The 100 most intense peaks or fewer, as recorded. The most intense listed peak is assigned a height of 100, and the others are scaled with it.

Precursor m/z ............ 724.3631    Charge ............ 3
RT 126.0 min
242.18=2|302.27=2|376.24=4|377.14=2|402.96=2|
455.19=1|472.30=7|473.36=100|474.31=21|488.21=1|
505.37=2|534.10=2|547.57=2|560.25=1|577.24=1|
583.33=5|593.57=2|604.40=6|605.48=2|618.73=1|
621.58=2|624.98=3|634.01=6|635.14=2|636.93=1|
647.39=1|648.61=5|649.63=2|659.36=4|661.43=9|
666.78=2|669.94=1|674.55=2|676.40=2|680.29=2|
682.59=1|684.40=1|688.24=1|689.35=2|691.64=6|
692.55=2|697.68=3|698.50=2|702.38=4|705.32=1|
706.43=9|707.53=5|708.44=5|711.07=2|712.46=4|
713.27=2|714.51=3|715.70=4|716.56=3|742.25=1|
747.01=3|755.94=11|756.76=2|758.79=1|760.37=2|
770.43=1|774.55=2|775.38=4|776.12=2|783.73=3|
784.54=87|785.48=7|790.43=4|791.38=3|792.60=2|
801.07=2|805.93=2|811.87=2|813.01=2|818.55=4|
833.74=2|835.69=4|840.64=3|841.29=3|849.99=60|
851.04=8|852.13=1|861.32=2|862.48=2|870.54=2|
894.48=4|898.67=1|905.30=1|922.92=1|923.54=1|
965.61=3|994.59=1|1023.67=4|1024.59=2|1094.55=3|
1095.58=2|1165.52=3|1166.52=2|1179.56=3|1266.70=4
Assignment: (tmt)-FETVGMEAATDEGMPK(tmt)
Confidence: 0.99
PTMs: a TMT 6/10/11-plex tag on the N-terminus and a TMT 6/10/11-plex tag on K16 | Formula: C88[13C]8H153N19[15N]2O31S2 | Calculated mass: 2170.0692 Da | Precursor error: -0.8 ppm | Matched intensity: 65% | Bonds covered: 11 of 15 | From protein: Interleukin-6 receptor subunit beta (IL6ST, P40189) | Organism: Homo sapiens
Annotated peaks: 376.24 y(1), 473.36 y(2), 474.31 y(2)+i, 583.33 b(9)²⁺, 604.40 y(3), 605.48 y(3)+i, 634.01 b(10)²⁺, 661.43 y(4), 706.43 b(4), 707.53 b(4)+i, 755.94 b(12)²⁺, 784.54 b(13)²⁺, 790.43 y(5), 849.99 b(14)²⁺, 894.48 b(6), 1023.67 b(7), 1024.59 b(7)+i, 1094.55 b(8), 1095.58 b(8)+i, 1165.52 b(9), 1166.52 b(9)+i, 1266.70 b(10)

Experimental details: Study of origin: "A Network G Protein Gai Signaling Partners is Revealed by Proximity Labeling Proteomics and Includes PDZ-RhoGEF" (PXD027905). Biological source: Homo sapiens. The enzyme used for digestion was trypsin. The instrument in this experiment was Orbitrap Fusion; ions were fragmented by CID. Low-resolution MS/MS; allow 0.5 m/z on fragment masses.